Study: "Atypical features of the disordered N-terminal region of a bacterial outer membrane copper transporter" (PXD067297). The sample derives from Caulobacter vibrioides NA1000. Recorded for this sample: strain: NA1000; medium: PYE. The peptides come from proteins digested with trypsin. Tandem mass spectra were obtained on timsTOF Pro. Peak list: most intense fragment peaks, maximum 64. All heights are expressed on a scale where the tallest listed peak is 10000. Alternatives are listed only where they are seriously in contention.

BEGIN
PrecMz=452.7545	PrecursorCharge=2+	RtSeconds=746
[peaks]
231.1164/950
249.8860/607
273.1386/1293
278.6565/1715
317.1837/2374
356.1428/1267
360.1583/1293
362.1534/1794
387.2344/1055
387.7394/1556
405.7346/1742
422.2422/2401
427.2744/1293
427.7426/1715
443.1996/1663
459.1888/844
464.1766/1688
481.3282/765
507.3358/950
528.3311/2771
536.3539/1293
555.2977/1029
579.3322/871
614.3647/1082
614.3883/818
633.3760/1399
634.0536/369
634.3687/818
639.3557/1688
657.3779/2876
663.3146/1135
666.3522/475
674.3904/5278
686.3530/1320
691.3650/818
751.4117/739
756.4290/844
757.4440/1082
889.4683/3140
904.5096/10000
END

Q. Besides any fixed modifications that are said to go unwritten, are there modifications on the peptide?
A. Negative.

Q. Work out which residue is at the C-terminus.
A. Arginine, written R.

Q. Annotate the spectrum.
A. b2 = 231.12, b3 = 360.16, y6^2 = 387.23, y3-NH3 = 427.27, b4-H2O = 443.20, y4-NH3 = 528.33, y5-NH3 = 657.38, y5 = 674.39, y6-NH3 = 756.43, prec = 904.51

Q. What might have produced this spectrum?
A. MVETIRR
Estimated probability: 90%